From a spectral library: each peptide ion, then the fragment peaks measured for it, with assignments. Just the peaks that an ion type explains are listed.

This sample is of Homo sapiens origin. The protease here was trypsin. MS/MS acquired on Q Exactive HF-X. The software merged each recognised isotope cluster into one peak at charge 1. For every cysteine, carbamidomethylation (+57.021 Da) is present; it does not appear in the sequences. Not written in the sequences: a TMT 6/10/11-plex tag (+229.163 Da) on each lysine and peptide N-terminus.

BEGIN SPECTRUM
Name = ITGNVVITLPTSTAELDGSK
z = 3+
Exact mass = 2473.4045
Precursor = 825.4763
* 171.1133 -> 103 (internal-PT-CO);
* 181.0977 -> 123 (internal-PT-H2O);
* 199.1084 -> 118 (internal-PT);
* 230.1710 -> 1000 (tag ion);
* 376.2768 -> 584 (y1);
* 445.2991 -> 157 (y2-H2O);
* 463.3095 -> 104 (y2);
* 473.3308 -> 295 (a3);
* 520.3309 -> 494 (y3);
* 587.3733 -> 191 (a4);
* 615.3684 -> 376 (b4);
* 635.3577 -> 242 (y4);
* 686.4428 -> 111 (a5);
* 714.4373 -> 911 (b5);
* 748.4423 -> 145 (y5);
* 813.5048 -> 629 (b6);
* 926.5903 -> 156 (b7);
* 1009.6279 -> 283 (b8-H2O);
* 1027.6390 -> 189 (b8);
* 1334.7032 -> 189 (y11)
END SPECTRUM
Confidence in the match: 0.99